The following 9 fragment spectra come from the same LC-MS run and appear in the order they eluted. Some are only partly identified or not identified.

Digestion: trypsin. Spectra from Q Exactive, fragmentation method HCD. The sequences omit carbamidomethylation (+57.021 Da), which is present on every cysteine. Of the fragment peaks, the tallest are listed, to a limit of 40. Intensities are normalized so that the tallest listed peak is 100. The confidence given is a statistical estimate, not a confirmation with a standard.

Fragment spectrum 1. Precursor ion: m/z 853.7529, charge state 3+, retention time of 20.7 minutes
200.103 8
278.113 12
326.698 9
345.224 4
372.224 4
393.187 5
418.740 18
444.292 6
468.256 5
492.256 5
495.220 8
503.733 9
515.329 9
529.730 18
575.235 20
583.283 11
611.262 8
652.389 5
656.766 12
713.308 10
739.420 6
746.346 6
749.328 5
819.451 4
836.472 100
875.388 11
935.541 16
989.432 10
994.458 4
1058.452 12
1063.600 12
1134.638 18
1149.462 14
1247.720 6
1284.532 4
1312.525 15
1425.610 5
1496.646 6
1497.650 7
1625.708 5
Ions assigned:
| m/z | ion |
|---|---|
| 200.103 | internal-AQ |
| 326.698 | y6++ |
| 345.224 | y3 |
| 393.187 | internal-PSHA |
| 418.740 | y8++ |
| 444.292 | y4 |
| 468.256 | b4 |
| 492.256 | internal-PSHAV |
| 495.220 | b8++ |
| 515.329 | y5 |
| 575.235 | b9++ |
| 583.283 | b5 |
| 652.389 | y6 |
| 656.766 | b10++ |
| 713.308 | b11++ |
| 739.420 | y7 |
| 746.346 | b6 |
| 819.451 | y8-NH3 |
| 836.472 | y8 |
| 875.388 | b7 |
| 935.541 | y9 |
| 989.432 | b8 |
| 1063.600 | y10 |
| 1134.638 | y11 |
| 1149.462 | b9 |
| 1247.720 | y12 |
| 1284.532 | a10 |
| 1312.525 | b10 |
| 1425.610 | b11 |
| 1496.646 | b12 |
| 1497.650 | b12 iso1 |
What it could be:
1. RPVDDYENCYLAQVPSHAVVAR (0.99)
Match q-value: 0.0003; Observed mass: 2558.237 Da; Order taken from the database: R1-D4, V20-R22

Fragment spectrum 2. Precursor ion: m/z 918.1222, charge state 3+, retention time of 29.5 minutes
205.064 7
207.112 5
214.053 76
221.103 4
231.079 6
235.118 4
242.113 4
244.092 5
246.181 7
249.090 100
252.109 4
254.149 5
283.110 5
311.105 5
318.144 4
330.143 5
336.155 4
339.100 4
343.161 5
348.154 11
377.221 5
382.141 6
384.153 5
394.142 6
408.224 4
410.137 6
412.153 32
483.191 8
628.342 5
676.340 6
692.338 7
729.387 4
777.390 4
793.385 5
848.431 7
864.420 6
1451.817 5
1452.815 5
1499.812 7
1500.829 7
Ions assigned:
| m/z | ion |
|---|---|
| 231.079 | b2-H2O |
| 235.118 | internal-HP |
| 246.181 | y2 |
| 249.090 | b2 |
| 252.109 | internal-NH |
| 254.149 | internal-PGV |
| 283.110 | internal-M[+15.9949]Y-CO |
| 311.105 | internal-M[+15.9949]Y |
| 318.144 | internal-YAT-H2O |
| 330.143 | internal-TGGN |
| 336.155 | internal-YAT |
| 348.154 | b3-CH4SO |
| 377.221 | y3 |
| 382.141 | internal-M[+15.9949]YA |
| 394.142 | b3-H2O |
| 412.153 | b3 |
| 483.191 | b4 |
| 676.340 | y7 |
| 777.390 | y8 |
| 848.431 | y9 |
| 1499.812 | y16 |
What it could be:
1. TM[+15.9949]YATSALM[+15.9949]NHPGVATILATGGNAMVK (0.85)
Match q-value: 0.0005; Observed mass: 2751.345 Da; Order taken from the database: T1-M2, T5-H11, P12-L18, G21-A24, V26-K27

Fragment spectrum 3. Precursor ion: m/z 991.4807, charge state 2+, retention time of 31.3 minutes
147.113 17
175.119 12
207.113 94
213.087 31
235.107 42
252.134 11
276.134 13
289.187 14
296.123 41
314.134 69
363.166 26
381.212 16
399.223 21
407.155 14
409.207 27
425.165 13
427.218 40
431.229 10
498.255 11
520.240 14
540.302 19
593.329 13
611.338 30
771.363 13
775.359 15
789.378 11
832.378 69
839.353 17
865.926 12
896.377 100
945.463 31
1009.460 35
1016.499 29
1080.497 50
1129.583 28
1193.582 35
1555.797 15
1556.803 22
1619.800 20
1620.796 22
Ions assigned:
| m/z | ion |
|---|---|
| 147.113 | y1 |
| 207.113 | a2 |
| 213.087 | internal-PD |
| 235.107 | b2 |
| 276.134 | internal-FQ |
| 289.187 | y3 |
| 296.123 | internal-PDT-H2O |
| 314.134 | internal-PDT |
| 363.166 | b3 |
| 427.218 | internal-PDTI |
| 540.302 | internal-PDTII |
| 611.338 | internal-PDTIIA |
| 771.363 | b7-H2O |
| 775.359 | y9-CH4SO |
| 789.378 | b7 |
| 832.378 | y10-CH4SO |
| 839.353 | y9 |
| 896.377 | y10 |
| 945.463 | y11-CH4SO |
| 1009.460 | y11 |
| 1016.499 | y12-CH4SO |
| 1080.497 | y12 |
| 1129.583 | y13-CH4SO |
| 1193.582 | y13 |
| 1555.797 | y17-CH4SO |
| 1556.803 | y17-CH4SO iso1 |
| 1619.800 | y17 |
| 1620.796 | y17 iso1 |
What it could be:
1. SFQPDTIIAIGGGSSM[+15.9949]DAAK (0.90)
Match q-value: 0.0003; Observed mass: 1980.947 Da; Order taken from the database: S1-F2, P4-I7, G12-D17

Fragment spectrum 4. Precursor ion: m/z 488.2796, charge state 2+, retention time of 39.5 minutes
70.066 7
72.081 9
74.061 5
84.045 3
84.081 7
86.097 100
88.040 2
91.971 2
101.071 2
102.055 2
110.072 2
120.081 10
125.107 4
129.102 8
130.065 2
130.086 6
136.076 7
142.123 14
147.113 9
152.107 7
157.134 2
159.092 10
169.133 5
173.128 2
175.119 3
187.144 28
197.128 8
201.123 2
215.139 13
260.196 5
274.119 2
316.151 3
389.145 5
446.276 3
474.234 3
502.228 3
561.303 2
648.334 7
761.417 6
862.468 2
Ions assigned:
| m/z | ion |
|---|---|
| 74.061 | imm T |
| 84.081 | imm K-NH3 |
| 86.097 | imm L/I |
| 88.040 | imm D |
| 129.102 | y1-H2O |
| 130.086 | y1-NH3 |
| 147.113 | y1 |
| 159.092 | imm W |
| 173.128 | internal-LS-CO |
| 187.144 | a2 |
| 197.128 | b2-H2O |
| 201.123 | internal-LS |
| 215.139 | b2 |
| 260.196 | y2 |
| 316.151 | internal-LSD |
| 389.145 | internal-SDW |
| 446.276 | y3 |
| 502.228 | internal-LSDW |
| 561.303 | y4 |
| 648.334 | y5 |
| 761.417 | y6 |
| 862.468 | y7 |
What it could be:
1. LTLSDWLK (0.99)
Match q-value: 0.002; Observed mass: 974.545 Da; Order taken from the database: none

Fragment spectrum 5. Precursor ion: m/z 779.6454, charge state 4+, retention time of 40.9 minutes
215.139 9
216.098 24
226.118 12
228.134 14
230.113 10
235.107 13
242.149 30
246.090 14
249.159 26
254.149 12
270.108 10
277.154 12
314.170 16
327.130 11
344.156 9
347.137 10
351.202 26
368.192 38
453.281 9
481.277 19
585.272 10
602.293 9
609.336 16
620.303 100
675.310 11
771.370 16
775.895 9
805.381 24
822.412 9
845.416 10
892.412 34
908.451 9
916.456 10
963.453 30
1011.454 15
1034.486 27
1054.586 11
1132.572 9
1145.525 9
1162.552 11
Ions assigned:
| m/z | ion |
|---|---|
| 216.098 | internal-NT |
| 226.118 | internal-QP |
| 228.134 | internal-QV |
| 230.113 | internal-TQ |
| 242.149 | internal-LQ |
| 246.090 | b2 |
| 254.149 | internal-PGV |
| 270.108 | internal-PGD |
| 277.154 | y2-NH3 |
| 327.130 | internal-PGDG |
| 344.156 | internal-QSQ |
| 347.137 | b3 |
| 351.202 | y3 |
| 368.192 | internal-PGVN |
| 481.277 | internal-PGVNI |
| 602.293 | y6-H2O |
| 609.336 | internal-PGVNIQ |
| 620.303 | y6 |
| 675.310 | b6 |
| 771.370 | b7-NH3 |
| 805.381 | y8 |
| 845.416 | b8 |
| 892.412 | y9 |
| 916.456 | b9 |
| 963.453 | y10 |
| 1034.486 | y11 |
| 1145.525 | y12-NH3 |
| 1162.552 | y12 |
What it could be:
1. MNTTQVLGALQSQTPGVNIQAASGQPGDGFK (0.90)
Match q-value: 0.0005; Observed mass: 3114.552 Da; Order taken from the database: M1-N2, T4-V6, L7-G8, L10-I19, G24-Q25, P26-D28, G29-K31

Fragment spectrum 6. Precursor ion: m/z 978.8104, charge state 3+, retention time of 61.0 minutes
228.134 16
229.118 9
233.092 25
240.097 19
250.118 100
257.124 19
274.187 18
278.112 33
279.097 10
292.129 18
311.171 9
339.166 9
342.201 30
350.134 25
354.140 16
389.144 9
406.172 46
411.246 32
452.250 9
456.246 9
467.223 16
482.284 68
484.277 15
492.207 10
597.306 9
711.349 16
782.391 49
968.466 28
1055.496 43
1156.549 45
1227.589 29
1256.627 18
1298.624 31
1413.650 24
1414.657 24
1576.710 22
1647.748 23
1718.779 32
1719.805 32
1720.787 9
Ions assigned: no assignments
What it could be: no reliable match
Observed mass: 2933.409 Da

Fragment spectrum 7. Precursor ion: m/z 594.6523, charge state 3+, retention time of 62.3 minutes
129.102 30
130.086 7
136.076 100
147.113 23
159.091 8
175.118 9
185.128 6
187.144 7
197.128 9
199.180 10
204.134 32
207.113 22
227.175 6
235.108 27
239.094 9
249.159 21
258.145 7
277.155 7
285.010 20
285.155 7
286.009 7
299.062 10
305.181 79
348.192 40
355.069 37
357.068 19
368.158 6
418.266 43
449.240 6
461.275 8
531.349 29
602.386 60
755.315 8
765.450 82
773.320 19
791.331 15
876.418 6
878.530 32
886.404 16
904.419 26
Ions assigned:
| m/z | ion |
|---|---|
| 129.102 | a2 |
| 130.086 | y1-NH3 |
| 136.076 | imm Y |
| 147.113 | y1 |
| 185.128 | internal-AL |
| 199.180 | internal-LI-CO |
| 204.134 | y2 |
| 207.113 | internal-SF-CO |
| 227.175 | internal-LI |
| 235.108 | internal-SF |
| 249.159 | internal-IY-CO |
| 277.155 | internal-IY |
| 285.155 | internal-GGGL |
| 305.181 | y3 |
| 348.192 | internal-IYA |
| 368.158 | b5-H2O |
| 418.266 | y4 |
| 461.275 | internal-LIYA |
| 531.349 | y5 |
| 602.386 | y6 |
| 765.450 | y7 |
| 773.320 | b10-H2O |
| 791.331 | b10 |
| 876.418 | a11 |
| 878.530 | y8 |
| 886.404 | b11-H2O |
| 904.419 | b11 |
What it could be:
1. VGGGDSFGGGLIYALLTGK (0.99)
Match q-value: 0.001; Observed mass: 1780.935 Da; Order taken from the database: V1-G10

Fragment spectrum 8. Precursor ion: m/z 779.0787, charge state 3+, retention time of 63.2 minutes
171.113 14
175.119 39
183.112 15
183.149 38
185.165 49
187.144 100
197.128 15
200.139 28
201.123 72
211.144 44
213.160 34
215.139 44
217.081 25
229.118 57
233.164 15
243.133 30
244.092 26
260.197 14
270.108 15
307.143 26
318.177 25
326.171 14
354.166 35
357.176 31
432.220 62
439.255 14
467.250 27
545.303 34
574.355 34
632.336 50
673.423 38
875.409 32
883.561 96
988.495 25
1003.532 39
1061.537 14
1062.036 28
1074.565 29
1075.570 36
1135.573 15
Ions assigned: no assignments
What it could be: no confident match
Observed mass: 2334.214 Da

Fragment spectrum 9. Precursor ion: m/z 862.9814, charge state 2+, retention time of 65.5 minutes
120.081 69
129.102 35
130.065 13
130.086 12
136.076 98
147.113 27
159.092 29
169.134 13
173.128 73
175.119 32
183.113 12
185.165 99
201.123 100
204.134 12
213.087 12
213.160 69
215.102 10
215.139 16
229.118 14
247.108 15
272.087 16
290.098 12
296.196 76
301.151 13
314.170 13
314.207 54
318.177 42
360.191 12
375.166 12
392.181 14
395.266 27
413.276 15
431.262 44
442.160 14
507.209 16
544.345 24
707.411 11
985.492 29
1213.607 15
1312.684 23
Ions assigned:
| m/z | ion |
|---|---|
| 129.102 | y1-H2O |
| 130.086 | y1-NH3 |
| 136.076 | imm Y |
| 147.113 | y1 |
| 173.128 | internal-VT-CO |
| 183.113 | internal-VT-H2O |
| 185.165 | a2 |
| 201.123 | internal-VT |
| 204.134 | y2 |
| 213.160 | b2 |
| 215.102 | internal-VD |
| 229.118 | internal-DI |
| 296.196 | b3-H2O |
| 301.151 | y3-NH3 |
| 314.170 | internal-VVD |
| 314.207 | b3 |
| 318.177 | y3 |
| 392.181 | internal-DIY |
| 395.266 | b4-H2O |
| 413.276 | b4 |
| 431.262 | y4 |
| 442.160 | internal-YDY |
| 507.209 | internal-DIYD |
| 544.345 | y5 |
| 707.411 | y6 |
| 985.492 | y8 |
| 1213.607 | y10 |
| 1312.684 | y11 |
What it could be:
1. LVTVVDIYDYILNGK (0.99)
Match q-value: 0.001; Observed mass: 1723.948 Da; Order taken from the database: L1-V2, D6-I7, Y8-D9